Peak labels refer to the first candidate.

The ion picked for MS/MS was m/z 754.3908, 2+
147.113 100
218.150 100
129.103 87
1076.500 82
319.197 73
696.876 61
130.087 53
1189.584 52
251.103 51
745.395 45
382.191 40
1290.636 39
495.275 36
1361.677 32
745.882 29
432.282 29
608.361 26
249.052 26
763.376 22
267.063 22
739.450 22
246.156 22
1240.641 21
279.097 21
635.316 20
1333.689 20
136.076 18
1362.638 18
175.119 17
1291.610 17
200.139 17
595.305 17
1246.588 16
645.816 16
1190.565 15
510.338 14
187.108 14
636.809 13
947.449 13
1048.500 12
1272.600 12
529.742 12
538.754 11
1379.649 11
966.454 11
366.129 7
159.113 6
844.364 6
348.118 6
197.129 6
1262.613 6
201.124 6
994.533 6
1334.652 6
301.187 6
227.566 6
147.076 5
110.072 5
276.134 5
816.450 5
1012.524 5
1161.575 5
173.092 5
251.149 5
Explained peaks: 147.113 y1 | 218.150 y2 | 319.197 y3 | 432.282 y4 | 696.876 y12^2 | 279.097 b2 | 366.129 b3 | 635.316 b5 | 763.376 b6 | 382.191 b6^2 | 947.449 b8 | 1076.500 b9 | 538.754 b9^2 | 1189.584 b10 | 595.305 b10^2 | 1290.636 b11 | 645.816 b11^2 | 1361.677 b12 | 129.103 y1-H2O | 130.087 y1-NH3 | 200.139 y2-H2O | 201.124 y2-NH3 | 301.187 y3-H2O | 348.118 b3-H2O | 529.742 b9-H2O^2 | 636.809 b11-H2O^2 | 251.103 a2 | 1048.500 a9 | 745.882 precursor-NH3^2 | 173.092 int(TA) | 136.076 imm. Y
Proposed peptide: DYSLRQPSELTAK (firm)
Explained intensity: 69%
Backbone bonds with an ion: 10 of 12
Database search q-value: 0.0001
Protein match: Alkaline phosphatase (MXAN_1389, Q1DCH7)
Location: 713-725
Protein's organism: Myxococcus xanthus
Measured neutral mass: 1506.767 Da
Order taken from the database: L4-R5, P7-S8

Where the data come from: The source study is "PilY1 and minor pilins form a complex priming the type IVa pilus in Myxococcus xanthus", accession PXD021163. The biological source of the sample is Myxococcus xanthus DK 1622. Experimental condition: strain: DK1622 derivative. Digestion of the proteins employed trypsin. MS/MS acquired on Q Exactive.